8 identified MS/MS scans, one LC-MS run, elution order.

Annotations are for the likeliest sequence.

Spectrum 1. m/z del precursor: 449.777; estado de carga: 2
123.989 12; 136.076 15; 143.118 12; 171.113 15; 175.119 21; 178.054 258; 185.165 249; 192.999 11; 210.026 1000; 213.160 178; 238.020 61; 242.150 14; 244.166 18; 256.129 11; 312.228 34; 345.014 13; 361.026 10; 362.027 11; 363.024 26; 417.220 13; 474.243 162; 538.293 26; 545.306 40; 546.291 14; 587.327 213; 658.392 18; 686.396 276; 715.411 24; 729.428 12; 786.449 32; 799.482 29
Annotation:
175.119: y1
417.220: y4
474.243: y5
587.327: y6
686.396: y7
799.482: y8
213.160: b2
312.228: b3
185.165: a2
143.118: int IG-CO
171.113: int IG
First choice: VLVIGNGAR
Confidence: 99%
Explained intensity: 42%
Protein: Phosphoribosylamine--glycine ligase (purD, A0A916P4V0)
Protein's organism: Dehalococcoides mccartyi

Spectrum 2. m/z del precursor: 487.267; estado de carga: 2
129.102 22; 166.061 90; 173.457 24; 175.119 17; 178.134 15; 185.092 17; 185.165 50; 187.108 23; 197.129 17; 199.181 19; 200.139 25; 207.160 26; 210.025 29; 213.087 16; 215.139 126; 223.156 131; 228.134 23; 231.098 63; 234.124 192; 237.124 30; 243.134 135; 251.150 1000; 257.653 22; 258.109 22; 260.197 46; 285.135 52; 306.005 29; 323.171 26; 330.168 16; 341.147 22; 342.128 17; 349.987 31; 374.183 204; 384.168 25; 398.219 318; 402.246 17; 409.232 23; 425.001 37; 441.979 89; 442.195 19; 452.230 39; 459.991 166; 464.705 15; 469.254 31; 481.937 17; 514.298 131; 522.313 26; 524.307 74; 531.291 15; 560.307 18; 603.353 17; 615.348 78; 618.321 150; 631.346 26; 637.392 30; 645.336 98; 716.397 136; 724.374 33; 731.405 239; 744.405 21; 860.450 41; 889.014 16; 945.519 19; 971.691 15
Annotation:
175.119: y1
402.246: y3
531.291: y4
618.321: y5
731.405: y6
860.450: y7
243.134: b2
215.139: a2
First choice: IEISELNR
Confidence: 85%
Explained intensity: 16%

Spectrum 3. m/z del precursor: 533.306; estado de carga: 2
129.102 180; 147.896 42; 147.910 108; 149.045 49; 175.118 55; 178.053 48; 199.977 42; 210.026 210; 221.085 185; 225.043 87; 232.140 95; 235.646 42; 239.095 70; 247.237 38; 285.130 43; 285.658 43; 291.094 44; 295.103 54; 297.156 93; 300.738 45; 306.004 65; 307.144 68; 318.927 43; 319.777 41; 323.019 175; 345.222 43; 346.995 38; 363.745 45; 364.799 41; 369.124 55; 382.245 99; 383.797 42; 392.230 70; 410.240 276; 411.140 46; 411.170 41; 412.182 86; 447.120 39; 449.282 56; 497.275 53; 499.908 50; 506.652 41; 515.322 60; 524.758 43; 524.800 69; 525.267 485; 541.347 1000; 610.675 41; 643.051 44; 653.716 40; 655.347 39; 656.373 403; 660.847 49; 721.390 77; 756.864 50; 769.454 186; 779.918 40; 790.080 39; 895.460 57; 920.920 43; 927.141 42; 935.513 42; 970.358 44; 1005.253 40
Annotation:
175.118: y1
232.140: y2
345.222: y3
541.347: y5
656.373: y6
769.454: y7
449.282: y8²⁺
297.156: b3
410.240: b4
525.267: b5
721.390: b7
392.230: b4-H2O
382.245: a4
497.275: a5
First choice: (pyro)-QGKIDPVIGR
Confidence: 99%
Explained intensity: 50%
Protein: ATP-dependent Clp protease, ATP-binding subunit ClpC (clpA, A0A916KN40)
Protein's organism: Dehalococcoides mccartyi

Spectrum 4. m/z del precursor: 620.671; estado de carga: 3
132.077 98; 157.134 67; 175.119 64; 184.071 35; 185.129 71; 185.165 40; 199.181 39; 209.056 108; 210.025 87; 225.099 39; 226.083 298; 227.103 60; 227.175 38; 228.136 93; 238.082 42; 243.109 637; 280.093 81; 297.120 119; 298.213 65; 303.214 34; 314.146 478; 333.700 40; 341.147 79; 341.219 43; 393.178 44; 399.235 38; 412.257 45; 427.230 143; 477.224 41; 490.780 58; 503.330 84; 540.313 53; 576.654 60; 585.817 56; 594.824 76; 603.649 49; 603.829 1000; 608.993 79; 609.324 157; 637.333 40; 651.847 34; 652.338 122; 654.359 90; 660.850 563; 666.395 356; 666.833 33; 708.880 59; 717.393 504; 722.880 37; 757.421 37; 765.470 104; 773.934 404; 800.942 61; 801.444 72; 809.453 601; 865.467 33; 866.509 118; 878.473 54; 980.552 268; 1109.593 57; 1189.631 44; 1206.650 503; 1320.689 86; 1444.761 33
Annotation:
175.119: y1
303.214: y2
503.330: y4
666.395: y5
333.700: y5²⁺
765.470: y6
866.509: y7
980.552: y8
490.780: y8²⁺
1109.593: y9
1206.650: y10
603.829: y10²⁺
1320.689: y11
660.850: y11²⁺
717.393: y12²⁺
773.934: y13²⁺
809.453: y14²⁺
243.109: b2
314.146: b3
427.230: b4
540.313: b5
654.359: b6
1189.631: y10-NH3
594.824: y10-H2O²⁺
651.847: y11-H2O²⁺
652.338: y11-NH3²⁺
708.880: y12-NH3²⁺
800.942: y14-NH3²⁺
225.099: b2-H2O
226.083: b2-NH3
297.120: b3-NH3
637.333: b6-NH3
399.235: a4
157.134: int AI-CO
185.129: int AI
199.181: int IL-CO
227.103: int PE
227.175: int IL
228.136: int LN
298.213: int AIL
341.147: int NPE
341.219: int ILN
412.257: int AILN
801.444: y14-NH3²⁺+i
First choice: NQAILNPENTVYSIKR
Confidence: 99%
Explained intensity: 87%
Protein: Chaperone protein DnaK (dnaK, Q3ZYV1)
Protein's organism: Dehalococcoides mccartyi

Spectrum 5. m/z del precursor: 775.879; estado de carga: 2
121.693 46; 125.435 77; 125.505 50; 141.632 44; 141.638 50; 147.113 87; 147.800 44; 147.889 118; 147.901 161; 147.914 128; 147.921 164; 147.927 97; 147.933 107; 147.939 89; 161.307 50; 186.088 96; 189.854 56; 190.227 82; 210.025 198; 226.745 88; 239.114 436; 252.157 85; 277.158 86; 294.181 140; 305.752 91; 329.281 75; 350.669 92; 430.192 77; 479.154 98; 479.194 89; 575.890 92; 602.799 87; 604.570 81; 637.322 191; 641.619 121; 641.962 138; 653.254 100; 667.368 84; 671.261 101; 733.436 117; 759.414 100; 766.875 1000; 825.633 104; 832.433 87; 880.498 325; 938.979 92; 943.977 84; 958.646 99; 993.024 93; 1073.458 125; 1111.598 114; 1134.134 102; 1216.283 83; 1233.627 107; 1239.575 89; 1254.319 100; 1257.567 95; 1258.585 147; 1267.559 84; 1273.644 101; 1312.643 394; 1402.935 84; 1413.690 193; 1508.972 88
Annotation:
147.113: y1
294.181: y2
880.498: y8
1312.643: y12
1413.690: y13
239.114: b2
671.261: b6
1073.458: b10
1257.567: b12
277.158: y2-NH3
653.254: b6-H2O
1239.575: b12-H2O
766.875: precursor-H2O²⁺
First choice: HTSDTEPFSALAFK
Confidence: 90%
Explained intensity: 39%
Protein: Elongation factor G (fusA, Q3ZZM6)
Protein's organism: Dehalococcoides mccartyi

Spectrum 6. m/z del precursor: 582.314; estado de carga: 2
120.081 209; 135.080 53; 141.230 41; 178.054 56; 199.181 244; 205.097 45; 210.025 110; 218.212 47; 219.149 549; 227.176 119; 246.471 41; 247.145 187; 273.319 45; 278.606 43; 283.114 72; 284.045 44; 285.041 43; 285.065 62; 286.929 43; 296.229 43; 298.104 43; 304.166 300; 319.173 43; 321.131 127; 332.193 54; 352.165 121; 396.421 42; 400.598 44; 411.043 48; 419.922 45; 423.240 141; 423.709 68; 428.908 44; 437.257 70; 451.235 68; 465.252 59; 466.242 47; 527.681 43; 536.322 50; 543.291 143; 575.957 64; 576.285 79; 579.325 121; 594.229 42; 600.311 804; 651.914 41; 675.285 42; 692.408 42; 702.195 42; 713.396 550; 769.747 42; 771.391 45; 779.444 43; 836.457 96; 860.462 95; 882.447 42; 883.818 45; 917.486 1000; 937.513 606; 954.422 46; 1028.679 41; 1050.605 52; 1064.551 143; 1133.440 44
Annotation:
332.193: y4
543.291: y6
600.311: y7
713.396: y8
860.462: y9
917.486: y10
1064.551: y11
247.145: b2
304.166: b3
451.235: b4
219.149: a2
423.240: a4
205.097: int FG
352.165: int FGF
465.252: int FGFL
120.081: Imm-F
First choice: VFGFLGPNGAGK
Confidence: 99%
Explained intensity: 57%
Protein: ABC transporter, ATP-binding protein (cbdbA1715, A0A916NZX0)
Protein's organism: Dehalococcoides mccartyi

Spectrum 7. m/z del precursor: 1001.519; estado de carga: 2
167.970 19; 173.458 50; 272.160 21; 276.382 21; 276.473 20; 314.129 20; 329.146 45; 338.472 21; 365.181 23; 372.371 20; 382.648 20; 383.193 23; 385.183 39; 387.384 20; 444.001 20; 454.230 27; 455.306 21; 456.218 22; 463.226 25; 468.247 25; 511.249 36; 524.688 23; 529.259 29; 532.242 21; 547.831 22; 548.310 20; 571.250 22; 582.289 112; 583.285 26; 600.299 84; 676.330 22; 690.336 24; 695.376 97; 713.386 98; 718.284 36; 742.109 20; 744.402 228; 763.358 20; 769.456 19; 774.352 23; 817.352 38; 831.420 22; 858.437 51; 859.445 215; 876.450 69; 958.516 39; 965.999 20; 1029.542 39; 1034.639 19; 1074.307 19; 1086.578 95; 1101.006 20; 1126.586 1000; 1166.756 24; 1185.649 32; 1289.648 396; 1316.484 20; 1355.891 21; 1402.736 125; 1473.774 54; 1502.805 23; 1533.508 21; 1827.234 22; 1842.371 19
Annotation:
463.226: y4
744.402: y7
1029.542: y10
1126.586: y11
1289.648: y12
1402.736: y13
1473.774: y14
272.160: b3
529.259: b5
600.299: b6
713.386: b7
876.450: b8
383.193: b4-H2O
511.249: b5-H2O
582.289: b6-H2O
695.376: b7-H2O
858.437: b8-H2O
329.146: int AEQ
First choice: SLAEQALYPAVDPLASNSR
Confidence: 90%
Explained intensity: 65%
Protein: ATP synthase subunit beta (atpD, Q3ZZT7)
Protein's organism: Dehalococcoides mccartyi

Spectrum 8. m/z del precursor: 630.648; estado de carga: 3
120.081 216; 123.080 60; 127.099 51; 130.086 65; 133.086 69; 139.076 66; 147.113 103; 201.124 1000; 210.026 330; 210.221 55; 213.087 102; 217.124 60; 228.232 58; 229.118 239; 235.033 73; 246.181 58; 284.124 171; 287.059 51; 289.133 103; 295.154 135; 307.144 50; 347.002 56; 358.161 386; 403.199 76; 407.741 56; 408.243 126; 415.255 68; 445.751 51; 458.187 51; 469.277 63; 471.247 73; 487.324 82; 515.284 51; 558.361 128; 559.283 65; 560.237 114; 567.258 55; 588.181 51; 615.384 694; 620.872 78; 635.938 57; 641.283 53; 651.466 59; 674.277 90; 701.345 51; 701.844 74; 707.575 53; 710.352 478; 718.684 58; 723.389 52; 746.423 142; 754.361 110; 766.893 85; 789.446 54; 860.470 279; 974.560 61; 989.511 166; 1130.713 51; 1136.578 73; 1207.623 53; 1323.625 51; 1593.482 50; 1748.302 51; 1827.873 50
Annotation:
147.113: y1
246.181: y2
487.324: y4
558.361: y5
615.384: y6
746.423: y7
860.470: y8
989.511: y9
1136.578: y10
1207.623: y11
710.352: y13²⁺
766.893: y14²⁺
229.118: b2
358.161: b3
471.247: b4
754.361: b7
130.086: y1-NH3
701.345: y13-H2O²⁺
701.844: y13-NH3²⁺
201.124: a2
213.087: int PD
284.124: int PDA
560.237: int PDAFE
674.277: int PDAFEN
120.081: Imm-F
First choice: DIELPDAFENMGAQLVK
Confidence: 99%
Explained intensity: 65%
Protein: Chaperonin GroEL (groEL, Q3ZYW8)
Protein's organism: Dehalococcoides mccartyi

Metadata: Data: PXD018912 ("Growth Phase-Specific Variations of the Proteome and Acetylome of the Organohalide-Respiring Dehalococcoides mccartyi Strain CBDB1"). The sample under study is from Dehalococcoides mccartyi CBDB1. Urea lysis with freeze/thaw and sonication, DTT/IAA, trypsin digestion, C18 desalting; acetyl-lysine peptides enriched with PTMScan antibody beads; nanoLC C18 100 min gradient, Orbitrap Fusion or Q Exactive HF, HCD data-dependent acquisition. The sample: strain: CBDB1; material: cells; medium: carbonate-buffered synthetic medium with acetate, hydrogen and 1,2,3-trichlorobenzene. The peptides result from digestion with trypsin.